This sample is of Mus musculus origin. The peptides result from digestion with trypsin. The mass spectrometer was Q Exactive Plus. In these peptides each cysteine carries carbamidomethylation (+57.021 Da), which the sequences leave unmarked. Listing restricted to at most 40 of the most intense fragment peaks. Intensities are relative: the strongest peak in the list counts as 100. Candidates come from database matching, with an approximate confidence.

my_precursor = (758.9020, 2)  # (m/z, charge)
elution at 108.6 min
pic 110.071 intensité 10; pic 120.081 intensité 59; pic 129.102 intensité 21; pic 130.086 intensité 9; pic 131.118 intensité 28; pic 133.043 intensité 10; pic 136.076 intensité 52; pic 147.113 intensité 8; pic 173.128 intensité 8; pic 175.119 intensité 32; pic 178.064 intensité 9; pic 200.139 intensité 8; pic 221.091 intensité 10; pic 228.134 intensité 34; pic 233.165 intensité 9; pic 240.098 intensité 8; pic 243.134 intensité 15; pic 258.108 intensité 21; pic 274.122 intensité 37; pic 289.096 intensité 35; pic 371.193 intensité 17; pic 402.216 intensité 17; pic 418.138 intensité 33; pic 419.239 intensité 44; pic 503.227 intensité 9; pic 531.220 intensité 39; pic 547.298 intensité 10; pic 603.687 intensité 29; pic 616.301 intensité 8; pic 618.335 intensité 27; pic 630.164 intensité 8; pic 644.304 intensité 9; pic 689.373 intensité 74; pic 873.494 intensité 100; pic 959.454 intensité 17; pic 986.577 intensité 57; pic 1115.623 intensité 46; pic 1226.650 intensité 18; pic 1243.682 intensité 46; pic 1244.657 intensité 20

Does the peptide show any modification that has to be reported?
Modifications to report: none.

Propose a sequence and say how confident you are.
1) ICQELIAAAQPFR (99%)

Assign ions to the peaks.
  873.494 y8
  689.373 y6
  120.081 imm. F
  986.577 y9
  1243.682 y11
  1115.623 y10
  419.239 y3
  531.220 b4
  274.122 b2
  289.096 internal CQ
  418.138 internal CQE
  175.119 y1
  618.335 y5
  258.108 internal QE
  1226.650 y11-NH3
  402.216 y3-NH3
  371.193 internal QEL
  243.134 internal EL
  133.043 imm. C(cam)
  547.298 y4
  644.304 b5
  503.227 a4
  240.098 internal QE-H2O

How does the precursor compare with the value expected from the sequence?
Expected m/z 758.9007; deviation +1.8 ppm.

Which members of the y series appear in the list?
y1, y3, y4, y5, y6, y8, y9, y10 and y11.

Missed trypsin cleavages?
No, none.